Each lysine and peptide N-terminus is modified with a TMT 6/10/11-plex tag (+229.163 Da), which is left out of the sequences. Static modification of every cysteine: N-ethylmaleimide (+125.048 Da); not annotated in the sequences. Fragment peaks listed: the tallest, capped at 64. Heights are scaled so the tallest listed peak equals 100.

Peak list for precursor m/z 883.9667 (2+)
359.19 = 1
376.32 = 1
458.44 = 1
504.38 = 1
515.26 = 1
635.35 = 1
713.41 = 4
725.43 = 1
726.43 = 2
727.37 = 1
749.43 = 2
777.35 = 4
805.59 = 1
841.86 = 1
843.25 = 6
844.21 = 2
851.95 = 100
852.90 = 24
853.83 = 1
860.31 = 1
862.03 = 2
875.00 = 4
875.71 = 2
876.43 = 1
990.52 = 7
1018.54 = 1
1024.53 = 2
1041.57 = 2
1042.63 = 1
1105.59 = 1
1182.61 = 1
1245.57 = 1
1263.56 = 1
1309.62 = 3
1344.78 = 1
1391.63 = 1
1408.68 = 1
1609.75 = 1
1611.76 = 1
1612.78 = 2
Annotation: 635.35 (y4); 777.35 (b5); 875.00 (prec-H2O++); 1245.57 (b9-H2O); 1263.56 (b9); 1309.62 (y10)
Rank 1: EVGM(ox)DLQNMGAK [0.90]
Modified residues: oxidation on M4
Formula: C68[13C]8H129N17[15N]2O24S2
Precursor mass error: +4.5 ppm
Protein: Hydroxyacid-oxoacid transhydrogenase, mitochondrial (Adhfe1, Q8R0N6)
Location: 61-72

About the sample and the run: Derived from Mus musculus. Proteins were subjected to digestion with trypsin. Instrument: LTQ Orbitrap Velos; fragmentation: CID. Expect fragment mass errors of up to 0.5 m/z.